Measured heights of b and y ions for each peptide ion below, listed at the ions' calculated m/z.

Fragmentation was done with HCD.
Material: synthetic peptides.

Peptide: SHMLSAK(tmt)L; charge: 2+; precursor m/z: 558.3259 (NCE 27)
225.098 100 b2
356.139 74 b3
469.223 30 b4
489.360 14 y2
492.779 47 b7^2
514.810 18 y7^2
556.255 7 b5
560.397 22 y3
647.429 58 y4
760.513 51 y5
891.553 73 y6

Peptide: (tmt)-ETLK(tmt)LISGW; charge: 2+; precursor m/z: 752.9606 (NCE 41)
205.097 10 y1
262.119 7 y2
349.151 3 y3
359.213 42 b1
460.260 47 b2
465.805 100 b4^2
522.347 88 b5^2
573.345 38 b3
578.889 33 b6^2
622.405 17 b7^2
650.916 8 b8^2
930.602 12 b4
932.577 10 y6
1043.687 5 b5
1045.661 6 y7
1146.708 9 y8

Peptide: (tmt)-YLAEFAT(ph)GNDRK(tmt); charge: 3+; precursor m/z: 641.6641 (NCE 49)
266.692 21 y2^2
376.276 100 y1
393.234 95 b1
409.738 11 y5^2
506.318 58 b2
532.377 18 y2
577.355 67 b3
706.397 58 b4
818.468 5 y5
853.466 7 b5

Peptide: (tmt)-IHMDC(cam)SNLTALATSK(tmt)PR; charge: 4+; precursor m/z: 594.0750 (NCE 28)
240.660 5 b2^2
272.172 2 y2
306.180 2 b3^2
343.254 5 b1
363.694 34 b4^2
409.258 3 y5^2
443.709 17 b5^2
444.777 8 y6^2
480.313 23 b2
487.225 9 b6^2
501.319 15 y7^2
536.837 35 y8^2
544.247 37 b7^2
587.361 100 y9^2
600.789 18 b8^2
611.354 5 b3
631.996 3 y15^3
643.903 32 y10^2
700.925 28 y11^2
726.381 5 b4
744.441 23 y12^2
778.892 3 b12^2
824.456 17 y13^2
881.970 11 y14^2
1087.486 3 b7

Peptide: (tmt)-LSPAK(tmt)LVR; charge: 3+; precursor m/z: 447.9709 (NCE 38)
175.119 90 y1
274.187 4 y2
343.254 20 b1
387.271 4 y3
430.286 27 b2
456.813 22 y6^2
478.321 100 b5^2
500.329 29 y7^2
534.863 39 b6^2
584.397 18 b7^2
598.376 4 b4
912.619 4 y6
999.651 4 y7

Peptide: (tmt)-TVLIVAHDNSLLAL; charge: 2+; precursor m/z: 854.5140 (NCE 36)
132.102 6 y1
331.218 16 b1
430.286 22 b2
482.313 34 b7^2
539.827 100 b8^2
543.370 53 b3
596.848 92 b9^2
640.364 95 b10^2
656.454 89 b4
696.906 22 b11^2
753.448 9 b12^2
755.523 77 b5
788.967 14 b13^2
826.560 98 b6
1078.646 8 b8
1192.689 6 b9

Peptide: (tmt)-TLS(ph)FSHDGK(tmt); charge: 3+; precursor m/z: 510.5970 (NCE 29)
331.218 3 b1
343.195 79 y4^2
376.276 12 y1
386.711 16 y5^2
433.297 78 y2
444.302 4 b2
460.245 11 y6^2
491.733 5 b6^2
548.324 100 y3
549.247 3 b7^2
685.383 5 y4
772.415 1 y5